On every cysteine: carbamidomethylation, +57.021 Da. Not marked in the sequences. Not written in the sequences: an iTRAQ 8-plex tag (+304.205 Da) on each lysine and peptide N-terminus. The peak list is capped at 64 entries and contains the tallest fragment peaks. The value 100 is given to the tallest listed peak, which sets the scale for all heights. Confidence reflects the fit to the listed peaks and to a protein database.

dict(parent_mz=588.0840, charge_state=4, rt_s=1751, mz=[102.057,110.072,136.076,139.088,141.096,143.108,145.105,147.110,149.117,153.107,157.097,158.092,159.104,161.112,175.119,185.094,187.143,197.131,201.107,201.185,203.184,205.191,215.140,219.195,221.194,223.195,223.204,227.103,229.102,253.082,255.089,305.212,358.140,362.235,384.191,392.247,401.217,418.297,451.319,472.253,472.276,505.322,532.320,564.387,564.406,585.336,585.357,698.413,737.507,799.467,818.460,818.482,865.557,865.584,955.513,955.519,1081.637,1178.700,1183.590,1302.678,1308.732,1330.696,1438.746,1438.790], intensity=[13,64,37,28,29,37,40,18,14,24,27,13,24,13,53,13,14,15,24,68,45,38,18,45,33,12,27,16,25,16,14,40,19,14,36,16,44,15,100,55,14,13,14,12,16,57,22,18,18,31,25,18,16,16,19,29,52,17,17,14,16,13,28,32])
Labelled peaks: 451.32 y1 +K; 564.41 y2 +L; 392.25 b1 +S; 505.32 b2 +I; 818.46 b5 +TPD; 955.51 b6 +H; 1183.59 b8 +PM; 1330.70 b9 +F; 818.48 y5-NH3; 1302.68 a9; 110.07 Imm-H; 305.21 tag ion
Best hit: SITPDHPMFIASPSLK
Match confidence: very strong
Other contenders: n/a
Modifications: only the fixed ones | Elemental formula: C93[13C]14H173N25[15N]2O29S | Intensity explained: 21% | Cleavages seen: 8 of 15 | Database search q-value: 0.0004 | Order not shown by the fragments: T3-D5, P7-M8, I10-S14
Probably co-isolated: KQSEPMEITLLAPER (4+, m/z 588.33): 175.12 y1; 401.22 y3; 472.25 y4; 585.34 y5; 799.47 y7; 1178.70 b5; 1438.79 b7

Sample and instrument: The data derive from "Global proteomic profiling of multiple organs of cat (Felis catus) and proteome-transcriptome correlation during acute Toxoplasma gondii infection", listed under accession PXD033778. Source species: Felis catus. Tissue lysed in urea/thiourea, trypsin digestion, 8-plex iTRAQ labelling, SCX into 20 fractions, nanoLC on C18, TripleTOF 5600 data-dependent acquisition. Conditions of this sample: time: 7 days post-infection. Enzyme: trypsin. Spectra from TripleTOF 5600.